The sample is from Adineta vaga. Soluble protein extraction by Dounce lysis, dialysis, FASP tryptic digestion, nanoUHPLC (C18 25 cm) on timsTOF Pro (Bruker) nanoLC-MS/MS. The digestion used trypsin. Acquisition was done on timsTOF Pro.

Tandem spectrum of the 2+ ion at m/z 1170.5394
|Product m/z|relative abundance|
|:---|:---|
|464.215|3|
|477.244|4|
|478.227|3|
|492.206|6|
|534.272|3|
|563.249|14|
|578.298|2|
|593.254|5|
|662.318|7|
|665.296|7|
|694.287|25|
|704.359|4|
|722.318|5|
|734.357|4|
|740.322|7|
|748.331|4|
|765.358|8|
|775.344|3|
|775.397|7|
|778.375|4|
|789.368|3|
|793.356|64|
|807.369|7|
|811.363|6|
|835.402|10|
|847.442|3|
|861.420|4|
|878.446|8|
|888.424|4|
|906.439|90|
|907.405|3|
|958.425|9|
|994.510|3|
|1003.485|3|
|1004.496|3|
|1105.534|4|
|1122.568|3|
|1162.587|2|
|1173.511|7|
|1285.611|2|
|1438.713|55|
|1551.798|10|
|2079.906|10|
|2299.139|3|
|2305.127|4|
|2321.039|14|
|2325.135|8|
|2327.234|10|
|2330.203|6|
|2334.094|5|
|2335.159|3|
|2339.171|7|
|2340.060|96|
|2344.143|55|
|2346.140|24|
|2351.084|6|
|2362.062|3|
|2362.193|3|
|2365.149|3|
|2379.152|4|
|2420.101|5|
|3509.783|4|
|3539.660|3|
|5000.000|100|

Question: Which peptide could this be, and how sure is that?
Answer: {"LFWSNDSGFLSQFAFDDSTR": "firm, 99%"}

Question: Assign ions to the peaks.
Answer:
ion	m/z
prec	2340.06
y7-H2O	793.36
y18	2079.91
y8	958.43
y6	740.32
y10	1173.51
y7	811.36
y5	593.25
y6-H2O	722.32
b4	534.27
y4	478.23
b8	907.41
y14++	789.37

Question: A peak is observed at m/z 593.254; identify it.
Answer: That's y5 at m/z 593.254, in other words the last 5 residues (DDSTR), charge 1+.

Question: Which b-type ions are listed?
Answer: b4 and b8.

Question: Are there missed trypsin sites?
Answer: None.

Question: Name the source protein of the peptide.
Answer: Phenylalanine--tRNA ligase, mitochondrial (EDS130_LOCUS9000, A0A814Z6P3, Adineta ricciae), residues 336 to 355 (other genes whose proteins hold it: 1).